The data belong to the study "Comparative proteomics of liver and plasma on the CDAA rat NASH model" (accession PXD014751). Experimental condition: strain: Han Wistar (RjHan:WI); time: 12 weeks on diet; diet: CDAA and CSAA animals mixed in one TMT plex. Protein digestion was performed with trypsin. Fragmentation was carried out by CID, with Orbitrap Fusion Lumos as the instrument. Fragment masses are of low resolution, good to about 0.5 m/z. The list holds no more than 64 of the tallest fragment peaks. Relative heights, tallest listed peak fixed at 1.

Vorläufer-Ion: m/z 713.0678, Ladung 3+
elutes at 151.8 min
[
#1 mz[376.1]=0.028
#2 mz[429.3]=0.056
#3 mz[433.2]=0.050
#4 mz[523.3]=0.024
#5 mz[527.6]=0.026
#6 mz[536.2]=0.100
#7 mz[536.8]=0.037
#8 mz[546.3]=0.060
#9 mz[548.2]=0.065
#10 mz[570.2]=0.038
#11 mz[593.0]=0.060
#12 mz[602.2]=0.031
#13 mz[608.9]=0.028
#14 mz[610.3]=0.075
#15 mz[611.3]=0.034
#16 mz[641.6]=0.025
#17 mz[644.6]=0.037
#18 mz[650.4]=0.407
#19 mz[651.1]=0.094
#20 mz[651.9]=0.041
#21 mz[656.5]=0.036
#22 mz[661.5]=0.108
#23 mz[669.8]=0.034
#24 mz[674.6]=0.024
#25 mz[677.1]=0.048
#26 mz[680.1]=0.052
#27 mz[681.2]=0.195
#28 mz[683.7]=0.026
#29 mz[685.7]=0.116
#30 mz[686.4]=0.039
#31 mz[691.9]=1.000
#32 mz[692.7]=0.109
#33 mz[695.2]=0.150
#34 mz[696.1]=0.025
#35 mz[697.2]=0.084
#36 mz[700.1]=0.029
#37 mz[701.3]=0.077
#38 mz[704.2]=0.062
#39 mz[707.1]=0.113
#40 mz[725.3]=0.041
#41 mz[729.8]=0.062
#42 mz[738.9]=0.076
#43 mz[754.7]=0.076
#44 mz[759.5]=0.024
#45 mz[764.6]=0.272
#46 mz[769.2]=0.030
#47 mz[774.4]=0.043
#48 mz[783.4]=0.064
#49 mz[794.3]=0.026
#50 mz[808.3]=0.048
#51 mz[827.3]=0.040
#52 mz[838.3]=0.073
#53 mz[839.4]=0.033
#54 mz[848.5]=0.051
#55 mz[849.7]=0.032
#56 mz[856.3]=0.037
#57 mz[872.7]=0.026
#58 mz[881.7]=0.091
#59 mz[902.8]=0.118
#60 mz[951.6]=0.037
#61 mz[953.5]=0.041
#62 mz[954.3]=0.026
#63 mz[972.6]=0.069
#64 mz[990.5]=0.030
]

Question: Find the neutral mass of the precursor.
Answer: 2136.182 Da, which is the difference m/z − 1.00728 multiplied by 3.

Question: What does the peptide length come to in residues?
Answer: Peptide length = 14 residues.

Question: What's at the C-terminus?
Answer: Lysine, K.

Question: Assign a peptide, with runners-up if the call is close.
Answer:
1. [TMT6plex]-RTLQTLEIDLDSM[Oxidation]K[TMT6plex]	99%

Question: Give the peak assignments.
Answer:
y2 523.3
y3 610.3
y4 725.3
y6 953.5
b7(2+) 536.2
b9(2+) 650.4
b11(2+) 764.6
b13(2+) 881.7
y3 13C 611.3
y6 13C 954.3

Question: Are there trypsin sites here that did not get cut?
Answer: Number missed: 1, directly after R1.